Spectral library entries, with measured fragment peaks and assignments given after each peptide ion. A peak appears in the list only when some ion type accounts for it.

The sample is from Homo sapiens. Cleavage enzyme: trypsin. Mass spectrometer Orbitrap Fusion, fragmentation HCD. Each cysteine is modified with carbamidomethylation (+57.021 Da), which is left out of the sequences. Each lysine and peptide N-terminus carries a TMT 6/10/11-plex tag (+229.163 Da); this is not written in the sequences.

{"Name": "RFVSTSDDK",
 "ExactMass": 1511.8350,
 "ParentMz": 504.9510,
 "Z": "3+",
 "peak_list": [[1137.578, 7, "b8"], [1127.586, 5, "y8"], [1022.557, 6, "b7"], [881.439, 8, "y6"], [794.413, 7, "y5"], [702.422, 12, "b4-NH3"], [693.364, 23, "y4"], [615.380, 18, "b3-NH3"], [606.327, 29, "y3"], [569.287, 24, "b8(2+)"], [516.312, 29, "b2-NH3"], [511.778, 22, "b7(2+)"], [498.953, 10, "precursor-H2O(3+)"], [491.302, 38, "y2"], [386.269, 6, "b1"], [376.275, 69, "y1"], [360.224, 5, "b4(2+)"], [230.170, 100, "intact tag"], [193.638, 17, "b1(2+)"], [120.081, 12, "F immonium"]]}
Confidence: firm